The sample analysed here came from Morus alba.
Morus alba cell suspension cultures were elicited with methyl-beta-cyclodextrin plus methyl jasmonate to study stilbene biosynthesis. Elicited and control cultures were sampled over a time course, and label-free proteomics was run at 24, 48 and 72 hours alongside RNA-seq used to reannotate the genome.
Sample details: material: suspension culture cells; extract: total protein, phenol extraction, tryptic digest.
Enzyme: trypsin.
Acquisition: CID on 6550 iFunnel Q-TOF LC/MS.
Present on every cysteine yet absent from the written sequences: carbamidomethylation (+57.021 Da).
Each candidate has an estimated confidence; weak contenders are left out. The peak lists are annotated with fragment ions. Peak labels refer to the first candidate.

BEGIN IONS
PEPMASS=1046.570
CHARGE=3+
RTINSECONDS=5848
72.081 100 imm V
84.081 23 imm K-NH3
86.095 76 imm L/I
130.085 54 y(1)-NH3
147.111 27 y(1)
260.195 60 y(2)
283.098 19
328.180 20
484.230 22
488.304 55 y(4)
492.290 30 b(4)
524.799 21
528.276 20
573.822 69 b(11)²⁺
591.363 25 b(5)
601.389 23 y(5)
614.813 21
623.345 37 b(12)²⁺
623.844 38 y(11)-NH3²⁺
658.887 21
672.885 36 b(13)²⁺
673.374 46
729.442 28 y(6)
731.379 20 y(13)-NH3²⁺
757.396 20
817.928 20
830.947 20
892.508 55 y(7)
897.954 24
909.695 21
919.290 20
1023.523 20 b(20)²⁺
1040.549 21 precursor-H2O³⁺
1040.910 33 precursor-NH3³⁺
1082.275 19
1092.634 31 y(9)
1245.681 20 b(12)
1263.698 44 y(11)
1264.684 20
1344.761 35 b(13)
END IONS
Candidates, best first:
- LQHLVGDGINVVVIDSSQGNSIYQIDLIK: 0.90
PTMs: none | Intensity explained: 73% | Cleavages seen: 13 of 28 | From protein: Inosine-5'-monophosphate dehydrogenase (L484_019247, W9RD41) | Position in protein: 248-276 | Precursor neutral mass: 3136.688 Da | Stretches of unproven order: L1-L4, G6-V11, I14-Q18, G19-N20, S21-I22, D26-L27